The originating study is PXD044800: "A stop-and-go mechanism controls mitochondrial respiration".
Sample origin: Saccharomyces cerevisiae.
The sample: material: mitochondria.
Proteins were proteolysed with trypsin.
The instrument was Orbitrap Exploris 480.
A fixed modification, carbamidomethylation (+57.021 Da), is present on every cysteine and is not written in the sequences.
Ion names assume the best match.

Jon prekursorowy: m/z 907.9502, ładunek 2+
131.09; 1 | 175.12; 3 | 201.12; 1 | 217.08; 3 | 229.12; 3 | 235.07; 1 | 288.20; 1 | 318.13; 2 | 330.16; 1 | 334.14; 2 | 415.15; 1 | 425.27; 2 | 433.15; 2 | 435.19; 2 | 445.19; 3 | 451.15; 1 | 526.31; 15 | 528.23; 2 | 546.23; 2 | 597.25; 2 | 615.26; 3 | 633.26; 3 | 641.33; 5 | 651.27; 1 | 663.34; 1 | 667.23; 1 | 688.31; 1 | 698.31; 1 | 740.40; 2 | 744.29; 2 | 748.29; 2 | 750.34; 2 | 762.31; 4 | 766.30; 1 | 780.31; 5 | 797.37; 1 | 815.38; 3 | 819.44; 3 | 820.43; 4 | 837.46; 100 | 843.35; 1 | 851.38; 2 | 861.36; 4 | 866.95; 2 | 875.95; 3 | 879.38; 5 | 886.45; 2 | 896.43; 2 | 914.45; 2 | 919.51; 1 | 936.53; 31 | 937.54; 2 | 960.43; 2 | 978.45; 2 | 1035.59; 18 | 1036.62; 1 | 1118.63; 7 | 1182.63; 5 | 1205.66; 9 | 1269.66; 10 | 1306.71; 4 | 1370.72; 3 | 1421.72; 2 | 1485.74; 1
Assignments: 175.12 (y_1+ +R); 288.20 (y_2+ +I); 425.27 (y_3+ +H); 526.31 (y_4+ +T); 641.33 (y_5+ +D); 740.40 (y_6+ +V); 837.46 (y_7+ +P); 936.53 (y_8+ +V); 1035.59 (y_9+ +V); 1182.63 (y_10+ +M(+15.99)); 1269.66 (y_11+ +S); 1370.72 (y_12+ +T); 1485.74 (y_13+ +D); 229.12 (b_2+ +LD); 445.19 (b_4+ +TD); 546.23 (b_5+ +T); 780.31 (b_7+ +SM(+15.99)); 879.38 (b_8+ +V); 978.45 (b_9+ +V); 819.44 (y_7-H2O+); 820.43 (y_7-NH3+); 919.51 (y_8-NH3+); 1118.63 (y_10-CH4SO+); 1205.66 (y_11-CH4SO+); 1306.71 (y_12-CH4SO+); 528.23 (b_5-H2O+); 615.26 (b_6-H2O+); 762.31 (b_7-H2O+); 815.38 (b_8-CH4SO+); 861.36 (b_8-H2O+); 914.45 (b_9-CH4SO+); 960.43 (b_9-H2O+); 201.12 (a_2+); 851.38 (a_8+); 875.95 (parent-CH4SO++); 217.08 (DT internal); 235.07 (SM(+15.99) internal); 318.13 (TDT internal); 334.14 (SM(+15.99)V internal); 435.19 (TSM(+15.99)V internal); 663.34 (PVDTHI internal)
Ranked matches:
* LDTDTSM(+15.99)VVPVDTHIR, probability 99%
Elemental formula: C76H127N21O28S | Mass error: -1.2 ppm | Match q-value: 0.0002 | Protein's organism: Saccharomyces cerevisiae | Precursor neutral mass: 1813.886 Da | Cleavage: one end was not made by the enzyme | Residues the ladder does not order: L1-D2